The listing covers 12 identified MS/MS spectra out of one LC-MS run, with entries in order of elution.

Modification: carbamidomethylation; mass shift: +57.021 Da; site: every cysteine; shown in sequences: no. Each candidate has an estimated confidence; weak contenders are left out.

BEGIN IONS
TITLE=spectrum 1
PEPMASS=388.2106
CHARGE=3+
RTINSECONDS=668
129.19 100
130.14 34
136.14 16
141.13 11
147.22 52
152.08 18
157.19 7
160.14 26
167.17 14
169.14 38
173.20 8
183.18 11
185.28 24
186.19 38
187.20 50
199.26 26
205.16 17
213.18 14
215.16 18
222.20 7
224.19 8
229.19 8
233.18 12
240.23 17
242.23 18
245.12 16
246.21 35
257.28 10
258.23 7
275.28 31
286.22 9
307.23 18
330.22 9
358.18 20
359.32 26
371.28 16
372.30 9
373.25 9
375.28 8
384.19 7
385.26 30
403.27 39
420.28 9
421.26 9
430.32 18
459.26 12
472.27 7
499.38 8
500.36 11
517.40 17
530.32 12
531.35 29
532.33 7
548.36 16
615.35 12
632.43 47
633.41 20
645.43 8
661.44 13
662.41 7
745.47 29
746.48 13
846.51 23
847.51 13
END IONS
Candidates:
* GQMTIDEIKK - 99%
Calculated mass: 1161.6064 Da
Share of listed intensity explained: 42%
Peak labels:
129.19 y1-H2O
147.22 y1
632.43 y5
169.14 b2-NH3
186.19 b2
275.28 y2
745.47 y6
531.35 b5
846.51 y7
633.41 y5+i
517.40 y4
371.28 y3-NH3
746.48 y6+i
847.51 y7+i
615.35 y5-NH3
257.28 y2-H2O or b5-H2O^2
373.25 y6^2
499.38 y4-H2O
532.33 b5+i

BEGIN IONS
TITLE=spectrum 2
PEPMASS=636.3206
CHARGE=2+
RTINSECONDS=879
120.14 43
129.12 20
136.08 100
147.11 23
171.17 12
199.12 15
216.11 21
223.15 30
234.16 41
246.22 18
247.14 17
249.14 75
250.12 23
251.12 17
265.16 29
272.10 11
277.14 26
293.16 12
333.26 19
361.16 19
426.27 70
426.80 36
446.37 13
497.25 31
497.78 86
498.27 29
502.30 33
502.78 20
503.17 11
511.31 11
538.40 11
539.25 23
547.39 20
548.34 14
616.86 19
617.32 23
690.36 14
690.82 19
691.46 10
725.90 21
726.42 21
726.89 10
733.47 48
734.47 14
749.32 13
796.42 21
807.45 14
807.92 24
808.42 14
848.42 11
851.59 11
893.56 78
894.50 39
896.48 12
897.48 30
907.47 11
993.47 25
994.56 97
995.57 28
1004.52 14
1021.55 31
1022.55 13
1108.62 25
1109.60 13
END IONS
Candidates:
* YSQCVSTLVSK - 99%
Calculated mass: 1270.6227 Da
Share of listed intensity explained: 33%
Peak labels:
893.56 y8
733.47 y7
234.16 y2
894.50 y8+i
1021.55 y9
223.15 a2
1108.62 y10
617.32 y6-NH3
147.11 y1
539.25 b4
216.11 y2-H2O
129.12 y1-H2O
547.39 y5
361.16 b3-H2O
333.26 y3
251.12 b2
808.42 b7-H2O
1004.52 y9-NH3
734.47 y7+i
1022.55 y9+i
446.37 y4
1109.60 y10+i
511.31 y9^2 or a4

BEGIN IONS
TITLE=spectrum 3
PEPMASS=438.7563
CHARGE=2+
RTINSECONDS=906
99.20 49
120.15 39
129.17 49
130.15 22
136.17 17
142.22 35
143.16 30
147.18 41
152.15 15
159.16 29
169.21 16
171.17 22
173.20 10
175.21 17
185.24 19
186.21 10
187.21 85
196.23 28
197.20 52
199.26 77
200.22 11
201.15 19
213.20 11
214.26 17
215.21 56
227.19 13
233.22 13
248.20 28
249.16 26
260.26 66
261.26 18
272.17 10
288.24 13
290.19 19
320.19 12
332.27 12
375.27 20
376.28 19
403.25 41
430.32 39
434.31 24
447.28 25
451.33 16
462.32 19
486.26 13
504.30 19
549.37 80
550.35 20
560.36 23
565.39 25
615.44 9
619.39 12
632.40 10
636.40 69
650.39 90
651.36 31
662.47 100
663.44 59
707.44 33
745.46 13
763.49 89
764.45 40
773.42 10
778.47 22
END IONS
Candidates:
* LTISSDIK - 99%
Calculated mass: 875.4964 Da
Share of listed intensity explained: 37%
Peak labels:
662.47 y6
763.49 y7
187.21 a2
549.37 y5
260.26 y2
215.21 b2
197.20 b2-H2O
129.17 y1-H2O
147.18 y1
764.45 y7+i
550.35 y5+i
375.27 y3
462.32 y4
745.46 y7-H2O

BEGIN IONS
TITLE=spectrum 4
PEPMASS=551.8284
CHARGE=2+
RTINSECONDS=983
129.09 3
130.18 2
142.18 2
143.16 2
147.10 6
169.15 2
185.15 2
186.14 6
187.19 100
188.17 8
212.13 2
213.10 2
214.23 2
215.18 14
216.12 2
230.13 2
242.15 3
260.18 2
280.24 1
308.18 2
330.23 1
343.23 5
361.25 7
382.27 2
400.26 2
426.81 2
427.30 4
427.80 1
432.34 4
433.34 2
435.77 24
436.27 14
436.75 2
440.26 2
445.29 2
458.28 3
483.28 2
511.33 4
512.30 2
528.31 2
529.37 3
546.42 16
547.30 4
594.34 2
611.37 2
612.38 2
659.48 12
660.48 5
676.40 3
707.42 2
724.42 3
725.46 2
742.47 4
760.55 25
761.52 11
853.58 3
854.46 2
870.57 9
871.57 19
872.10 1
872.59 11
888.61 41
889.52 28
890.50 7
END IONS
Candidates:
* TIQTINATLK - 99%
Calculated mass: 1101.6394 Da
Share of listed intensity explained: 74%
Peak labels:
187.19 a2
888.61 y8
889.52 y8+i
760.55 y7
435.77 y8-H2O^2
871.57 y8-NH3
546.42 y5
215.18 b2
659.48 y6
761.52 y7+i
870.57 y8-H2O
361.25 y3
147.10 y1
343.23 b3
660.48 y6+i
432.34 y4
427.30 b4-NH3
547.30 y5+i
242.15 y2-H2O
724.42 b7-H2O
129.09 y1-H2O
260.18 y2
433.34 y4+i

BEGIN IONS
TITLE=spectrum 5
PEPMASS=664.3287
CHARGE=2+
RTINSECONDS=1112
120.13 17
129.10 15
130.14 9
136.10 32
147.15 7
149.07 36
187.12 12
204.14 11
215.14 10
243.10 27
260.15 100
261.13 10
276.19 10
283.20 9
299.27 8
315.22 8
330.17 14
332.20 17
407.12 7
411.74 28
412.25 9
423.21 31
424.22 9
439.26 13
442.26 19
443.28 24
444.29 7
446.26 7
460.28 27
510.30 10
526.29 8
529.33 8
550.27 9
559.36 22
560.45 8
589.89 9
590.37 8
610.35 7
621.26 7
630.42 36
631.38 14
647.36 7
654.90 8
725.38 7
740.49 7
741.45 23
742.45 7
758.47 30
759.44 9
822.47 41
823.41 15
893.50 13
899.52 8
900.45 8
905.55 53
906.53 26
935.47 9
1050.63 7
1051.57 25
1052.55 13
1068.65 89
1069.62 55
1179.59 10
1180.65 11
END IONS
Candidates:
* MQYFQAVQQGK - 99%
Calculated mass: 1326.6391 Da
Share of listed intensity explained: 69%
Peak labels:
260.15 b2
1068.65 y9
1069.62 y9+i
905.55 y8
630.42 y6
136.10 Y immonium
423.21 b3
758.47 y7
243.10 b2-NH3
460.28 y4
906.53 y8+i
1051.57 y9-NH3
443.28 y4-NH3
741.45 y7-NH3
559.36 y5
442.26 y4-H2O
120.13 F immonium
332.20 y3
129.10 y1-H2O
631.38 y6+i
1052.55 y9-NH3+i
187.12 y2-NH3
204.14 y2
1179.59 y10-NH3
759.44 y7+i
424.22 b3+i
560.45 y5+i
315.22 y3-NH3
1050.63 y9-H2O
147.15 y1
742.45 y7-NH3+i
444.29 y4-NH3+i
740.49 y7-H2O

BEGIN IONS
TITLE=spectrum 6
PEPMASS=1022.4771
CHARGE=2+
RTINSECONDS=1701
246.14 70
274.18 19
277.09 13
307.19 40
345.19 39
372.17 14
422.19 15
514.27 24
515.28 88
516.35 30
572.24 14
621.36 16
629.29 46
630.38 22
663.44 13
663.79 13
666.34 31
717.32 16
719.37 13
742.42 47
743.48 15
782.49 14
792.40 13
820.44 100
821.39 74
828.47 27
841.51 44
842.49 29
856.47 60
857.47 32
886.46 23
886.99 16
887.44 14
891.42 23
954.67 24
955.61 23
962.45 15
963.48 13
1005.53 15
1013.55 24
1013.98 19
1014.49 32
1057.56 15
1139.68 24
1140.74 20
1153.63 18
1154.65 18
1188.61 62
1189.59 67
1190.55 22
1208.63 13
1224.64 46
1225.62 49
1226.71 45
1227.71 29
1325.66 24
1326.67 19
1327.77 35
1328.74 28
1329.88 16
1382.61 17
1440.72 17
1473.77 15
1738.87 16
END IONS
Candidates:
* CIAVQFHPEAAPGPFDCK - 99%
Calculated mass: 2042.9343 Da
Share of listed intensity explained: 38%
Peak labels:
820.44 y7
246.14 a2
1188.61 y11
856.47 b7
1224.64 b11
307.19 y2
345.19 b3
857.47 b7+i
666.34 y5
828.47 a7
1013.55 prec-H2O^2
1325.66 y12
891.42 y8
1326.67 y12+i
274.18 b2
1153.63 b10
422.19 y3
962.45 y9
572.24 b5
663.44 y12^2
719.37 b6

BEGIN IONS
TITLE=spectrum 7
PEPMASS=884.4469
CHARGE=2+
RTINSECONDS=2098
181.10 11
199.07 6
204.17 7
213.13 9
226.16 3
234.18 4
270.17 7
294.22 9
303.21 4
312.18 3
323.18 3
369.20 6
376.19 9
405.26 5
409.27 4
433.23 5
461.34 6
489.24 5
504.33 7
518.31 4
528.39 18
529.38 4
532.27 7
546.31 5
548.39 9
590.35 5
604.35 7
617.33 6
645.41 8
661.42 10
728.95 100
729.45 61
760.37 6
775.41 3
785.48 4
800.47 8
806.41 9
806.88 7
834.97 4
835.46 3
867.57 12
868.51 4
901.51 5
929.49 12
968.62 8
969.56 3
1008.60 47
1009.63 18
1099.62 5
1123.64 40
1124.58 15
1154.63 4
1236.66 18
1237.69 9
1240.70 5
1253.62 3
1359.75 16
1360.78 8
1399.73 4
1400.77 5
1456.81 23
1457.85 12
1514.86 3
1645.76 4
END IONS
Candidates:
* VGPDYIDPSYLSNISK - 99%
Calculated mass: 1766.8727 Da
Share of listed intensity explained: 35%
Peak labels:
1008.60 y9
1123.64 y10
1236.66 y11
1009.63 y9+i
1124.58 y10+i
661.42 y6
548.39 y5
806.41 y14^2 or y7-H2O
1237.69 y11+i
645.41 b6
504.33 a5
532.27 b5
369.20 b4
461.34 y4
760.37 b7
617.33 a6
234.18 y2
834.97 y15^2
1399.73 y12
226.16 a3
1514.86 y13

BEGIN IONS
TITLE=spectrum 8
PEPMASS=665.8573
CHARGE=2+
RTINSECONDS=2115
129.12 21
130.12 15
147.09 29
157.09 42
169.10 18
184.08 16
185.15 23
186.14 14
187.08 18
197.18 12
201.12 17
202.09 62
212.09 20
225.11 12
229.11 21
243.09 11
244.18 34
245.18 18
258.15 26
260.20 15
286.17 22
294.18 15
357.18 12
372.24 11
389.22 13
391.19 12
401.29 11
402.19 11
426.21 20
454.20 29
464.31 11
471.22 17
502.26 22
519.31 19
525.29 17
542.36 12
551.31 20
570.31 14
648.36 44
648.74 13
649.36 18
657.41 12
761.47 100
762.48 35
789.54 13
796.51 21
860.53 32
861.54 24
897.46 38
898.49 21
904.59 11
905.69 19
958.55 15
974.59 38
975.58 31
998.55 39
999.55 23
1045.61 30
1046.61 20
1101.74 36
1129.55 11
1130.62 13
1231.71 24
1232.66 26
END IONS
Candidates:
* VGEANVIEQMIK - 99%
Calculated mass: 1329.6962 Da
Share of listed intensity explained: 43%
Peak labels:
761.47 y6
648.36 y5
157.09 b2
974.59 y8
762.48 y6+i
860.53 y7
1045.61 y9
454.20 b5-NH3
147.09 y1
258.15 a3
1231.71 y11
502.26 y4-NH3
286.17 b3
129.12 a2 or y1-H2O
1046.61 y9+i
519.31 y4
471.22 b5
260.20 y2
570.31 b6
542.36 a6
357.18 b4
391.19 y3

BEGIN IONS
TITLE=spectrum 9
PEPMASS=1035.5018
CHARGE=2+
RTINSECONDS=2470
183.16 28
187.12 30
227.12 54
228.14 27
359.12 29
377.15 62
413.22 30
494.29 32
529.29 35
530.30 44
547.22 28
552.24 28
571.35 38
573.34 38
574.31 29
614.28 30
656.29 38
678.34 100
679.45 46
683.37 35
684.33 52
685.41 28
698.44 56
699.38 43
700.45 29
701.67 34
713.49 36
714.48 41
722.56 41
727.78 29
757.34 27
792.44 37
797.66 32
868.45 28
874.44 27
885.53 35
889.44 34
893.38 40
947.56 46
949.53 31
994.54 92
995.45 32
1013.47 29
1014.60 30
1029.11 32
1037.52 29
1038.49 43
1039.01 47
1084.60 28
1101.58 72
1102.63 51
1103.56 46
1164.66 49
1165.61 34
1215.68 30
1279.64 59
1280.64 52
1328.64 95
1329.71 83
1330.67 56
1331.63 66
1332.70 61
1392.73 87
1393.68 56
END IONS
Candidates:
* FNDMGLLDGITTNPSLM[Oxidation]SK - 99%
Calculated mass: 2068.9809 Da
Share of listed intensity explained: 30%
Peak labels:
678.34 y6 or b6
994.54 y9
1392.73 y13
377.15 b3
1279.64 y12
1393.68 y13+i
1280.64 y12+i
1164.66 y11
893.38 y8
792.44 y7
889.44 b8-NH3
1165.61 y11+i
995.45 y9+i
494.29 y4
359.12 b3-H2O
547.22 b5-H2O

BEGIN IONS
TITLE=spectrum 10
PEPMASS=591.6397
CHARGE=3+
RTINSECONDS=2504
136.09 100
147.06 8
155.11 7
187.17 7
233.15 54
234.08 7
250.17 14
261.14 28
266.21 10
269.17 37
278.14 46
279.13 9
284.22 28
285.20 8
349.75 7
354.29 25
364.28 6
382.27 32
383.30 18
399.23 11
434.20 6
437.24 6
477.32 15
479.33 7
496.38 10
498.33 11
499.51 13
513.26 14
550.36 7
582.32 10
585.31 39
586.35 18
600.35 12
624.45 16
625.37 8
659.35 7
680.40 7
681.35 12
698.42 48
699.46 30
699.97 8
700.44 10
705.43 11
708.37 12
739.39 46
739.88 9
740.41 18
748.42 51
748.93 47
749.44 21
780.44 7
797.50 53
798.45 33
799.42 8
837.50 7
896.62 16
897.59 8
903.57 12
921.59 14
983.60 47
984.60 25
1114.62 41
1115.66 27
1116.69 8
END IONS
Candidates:
* YNPGNIMSVVISDVHK - 99%
Calculated mass: 1771.8927 Da
Share of listed intensity explained: 57%
Peak labels:
136.09 Y immonium
797.50 y7
748.42 y14^2
698.42 y6
983.60 y9
278.14 b2
1114.62 y10
585.31 y5
798.45 y7+i
261.14 b2-NH3
284.22 y2
1115.66 y10+i
984.60 y9+i
586.35 y5+i
383.30 y3
896.62 y8
250.17 a2
499.51 y14^3
681.35 y6-NH3
399.23 y7^2
498.33 y4
266.21 y2-H2O
699.97 y13^2
897.59 y8+i
147.06 y1
659.35 b6
680.40 y6-H2O
780.44 y7-NH3
349.75 y6^2

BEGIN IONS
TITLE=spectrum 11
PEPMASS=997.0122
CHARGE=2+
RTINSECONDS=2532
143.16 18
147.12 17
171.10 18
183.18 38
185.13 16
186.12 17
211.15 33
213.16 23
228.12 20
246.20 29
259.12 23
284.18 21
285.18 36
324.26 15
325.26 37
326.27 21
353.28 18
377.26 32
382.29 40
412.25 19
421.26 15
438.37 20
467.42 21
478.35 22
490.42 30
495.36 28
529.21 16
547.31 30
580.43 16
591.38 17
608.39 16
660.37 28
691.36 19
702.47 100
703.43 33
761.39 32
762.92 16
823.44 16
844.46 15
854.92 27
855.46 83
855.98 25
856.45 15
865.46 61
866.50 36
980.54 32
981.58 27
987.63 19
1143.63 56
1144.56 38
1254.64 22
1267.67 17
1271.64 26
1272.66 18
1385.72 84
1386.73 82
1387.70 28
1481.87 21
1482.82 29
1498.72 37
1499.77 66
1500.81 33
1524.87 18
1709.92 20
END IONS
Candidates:
* GINPILNQYDYPDLMVK - 99%
Calculated mass: 1992.0026 Da
Share of listed intensity explained: 52%
Peak labels:
702.47 y6
1385.72 y11
1386.73 y11+i
865.46 y7
1143.63 y9
382.29 b4
1144.56 y9+i
1498.72 y12
866.50 y7+i
285.18 b3
703.43 y6+i
377.26 y3
980.54 y8
490.42 y4
246.20 y2
495.36 b5
854.92 y14^2
1271.64 y10
478.35 b5-NH3
1254.64 y10-NH3
467.42 a5
171.10 b2
143.16 a2
1272.66 y10+i
147.12 y1
591.38 b6-NH3
608.39 b6
580.43 a6

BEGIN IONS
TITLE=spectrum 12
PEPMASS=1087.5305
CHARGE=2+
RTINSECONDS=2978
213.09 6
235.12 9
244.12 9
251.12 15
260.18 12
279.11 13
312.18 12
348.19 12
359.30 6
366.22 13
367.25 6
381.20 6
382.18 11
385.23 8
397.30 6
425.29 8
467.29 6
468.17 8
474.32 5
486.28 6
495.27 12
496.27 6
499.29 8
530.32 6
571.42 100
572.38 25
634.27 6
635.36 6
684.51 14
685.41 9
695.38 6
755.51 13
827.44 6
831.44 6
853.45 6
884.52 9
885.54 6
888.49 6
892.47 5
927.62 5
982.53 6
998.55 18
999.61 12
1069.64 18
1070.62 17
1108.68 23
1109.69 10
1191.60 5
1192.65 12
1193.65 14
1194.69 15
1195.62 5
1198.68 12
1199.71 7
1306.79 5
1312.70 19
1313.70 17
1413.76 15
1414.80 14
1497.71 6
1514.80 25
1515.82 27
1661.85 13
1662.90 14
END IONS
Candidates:
* MFSFFTTNEANEALPDVIK - 99%
Calculated mass: 2173.0402 Da
Share of listed intensity explained: 62%
Peak labels:
571.42 y5
1515.82 y14+i
1514.80 y14
572.38 y5+i
1312.70 y12
1069.64 y10
998.55 y9
1313.70 y12+i
1413.76 y13
251.12 a2
684.51 y6
1662.90 y15+i
1414.80 y13+i
1661.85 y15
366.22 b3
279.11 b2
755.51 y7
1198.68 y11
495.27 b4-H2O
260.18 y2
348.19 b3-H2O
999.61 y9+i
884.52 y8
1199.71 y11+i
359.30 y3
885.54 y8+i
1497.71 y14-NH3
831.44 y15^2
474.32 y4

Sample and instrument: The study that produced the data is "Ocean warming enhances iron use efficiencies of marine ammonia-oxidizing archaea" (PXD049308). Taxon: Nitrosopumilus maritimus SCM1. Conditions of this sample: strain: SCM1; material: whole cells; medium: trace metal clean medium with 1 mM ammonia. Digestion protease: trypsin. The instrument in this experiment was Orbitrap Fusion. MS2 resolution: low (0.5 m/z tolerance).